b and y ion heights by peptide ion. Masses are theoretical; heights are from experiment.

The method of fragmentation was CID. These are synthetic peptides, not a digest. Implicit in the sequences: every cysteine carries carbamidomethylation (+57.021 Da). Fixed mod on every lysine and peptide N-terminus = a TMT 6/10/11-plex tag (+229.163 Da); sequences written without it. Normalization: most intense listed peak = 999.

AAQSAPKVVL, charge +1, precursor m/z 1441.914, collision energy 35
500.303 40 b3
587.335 90 b4
658.372 200 b5
755.425 10 b6
784.549 779 y5
855.586 90 y6
942.619 130 y7
1070.677 70 y8
1112.683 460 b7
1141.714 150 y9
1211.751 839 b8
1310.820 999 b9

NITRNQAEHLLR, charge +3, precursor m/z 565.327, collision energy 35
175.119 170 y1
201.147 20 y3++
269.677 20 y4++
288.203 40 y2
334.198 30 y5++
344.213 130 b1
357.727 150 b4++
369.716 10 y6++
401.287 90 y3
414.748 190 b5++
433.746 40 y7++
457.297 130 b2
478.777 100 b6++
490.767 60 y8++
514.296 170 b7++
538.346 899 y4
558.345 160 b3
568.818 10 y9++
578.817 709 b8++
619.342 40 y10++
647.347 579 b9++
667.389 140 y5
675.884 110 y11++
703.889 999 b10++
738.426 180 y6
760.431 719 b11++
828.489 10 b5
866.484 80 y7
956.547 30 b6
980.527 70 y8
1156.627 40 b8

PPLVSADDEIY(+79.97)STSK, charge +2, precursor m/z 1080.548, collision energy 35
327.223 10 b1
376.276 370 y1
424.276 20 b2
463.308 160 y2
537.360 240 b3
564.355 60 y3
626.289 40 y8++
636.428 490 b4
651.387 130 y4
719.321 120 y10++
723.460 220 b5
762.837 70 y11++
794.497 180 b6
812.371 90 y12++
868.913 30 y13++
894.417 230 y5
909.524 819 b7
917.440 100 y14++
1007.501 320 y6
1024.551 999 b8
1136.544 60 y7
1153.594 230 b9
1251.571 450 y8
1266.678 160 b10
1366.598 130 y9
1437.635 120 y10
1509.708 90 b11
1524.667 320 y11
1596.740 20 b12
1623.735 80 y12
1697.787 20 b13
1736.819 40 y13
1784.819 70 b14
1833.872 170 y14

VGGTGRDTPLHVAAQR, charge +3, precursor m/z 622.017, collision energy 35
175.119 36 y1
303.178 36 y2
329.239 155 b1
341.193 131 y6++
374.215 59 y3
379.230 262 b6++
386.260 59 b2
397.735 36 y7++
436.743 999 b7++
443.282 59 b3
445.252 309 y4
446.262 166 y8++
487.267 178 b8++
496.785 143 y9++
535.793 48 b9++
544.329 416 b4
554.299 59 y10++
592.335 369 b10++
601.351 488 b5
632.349 71 y11++
660.865 392 b11++
681.379 285 y6
710.399 250 b12++
711.384 178 y13++
739.895 178 y14++
745.917 500 b13++
757.452 36 b6
768.406 738 y15++
781.436 178 b14++
794.463 83 y7
845.465 749 b15++
872.479 95 b7
891.516 274 y8
973.526 24 b8
992.564 357 y9
1070.579 12 b9
1107.591 83 y10
1183.663 36 b10

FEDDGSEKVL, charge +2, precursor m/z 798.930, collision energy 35
377.239 57 b1
431.266 11 y6++
506.281 114 b2
546.293 11 y8++
588.428 148 y3
610.814 23 y9++
621.308 443 b3
683.848 397 b8++
717.471 34 y4
733.382 999 b9++
736.335 590 b4
861.524 556 y6
880.389 34 b6
976.551 340 y7
1009.431 114 b7
1091.578 114 y8
1220.621 79 y9
1366.689 45 b8

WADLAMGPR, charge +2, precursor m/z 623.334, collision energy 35
272.172 20 y2
329.193 30 y3
415.713 10 y8++
416.250 100 b1
460.234 30 y4
487.287 60 b2
531.271 40 y5
602.314 999 b3
644.355 949 y6
715.398 90 b4
759.382 90 y7
786.435 220 b5
830.419 210 y8
917.475 170 b6
974.497 130 b7
1071.549 40 b8

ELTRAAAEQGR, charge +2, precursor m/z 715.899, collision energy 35
359.213 280 b1
360.199 759 y3
471.782 120 b7++
472.297 160 b2
480.254 80 y9++
489.242 40 y4
536.797 959 y10++
560.279 120 y5
573.345 120 b3
600.333 280 b9++
628.843 519 b10++
631.316 160 y6
729.446 160 b4
800.483 40 b5
871.520 80 b6
942.557 240 b7
959.502 40 y9
1071.600 999 b8
1072.586 519 y10
1199.658 80 b9
1256.680 320 b10

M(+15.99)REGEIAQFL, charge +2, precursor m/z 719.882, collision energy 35
279.170 91 y2
424.710 91 b5++
481.252 91 b6++
516.771 182 b7++
580.800 818 b8++
654.334 999 b9++
662.349 91 b3
848.413 91 b5
961.497 91 b6
1032.535 182 b7
1160.593 182 b8

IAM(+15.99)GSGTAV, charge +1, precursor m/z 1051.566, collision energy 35
343.254 120 b1
414.291 240 b2
491.246 20 y6
561.327 160 b3
618.348 90 b4
638.281 30 y7
705.380 180 b5
709.319 110 y8
762.402 130 b6
863.449 579 b7
934.487 999 b8

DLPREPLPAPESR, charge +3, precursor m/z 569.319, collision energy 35
175.119 20 y1
244.627 10 y4++
262.151 210 y2
345.197 110 b1
356.221 60 b4++
420.742 70 b5++
458.281 50 b2
469.269 10 b6++
488.246 40 y4
525.811 90 b7++
555.334 30 b3
559.283 40 y5
574.337 10 b8++
609.856 140 b9++
624.838 40 y11++
656.336 130 y6
658.382 40 b10++
681.380 160 y12++
711.435 10 b4
722.904 999 b11++
766.420 50 b12++
866.473 100 y8
995.516 20 y9
1050.615 20 b7

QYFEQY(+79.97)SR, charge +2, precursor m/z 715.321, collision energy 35
262.151 60 y2
358.229 689 b1
505.181 160 y3
521.292 639 b2
633.239 330 y4
668.361 509 b3
762.282 40 y5
797.403 999 b4
909.350 729 y6
925.462 470 b5
1072.414 899 y7
1168.491 210 b6
1255.523 250 b7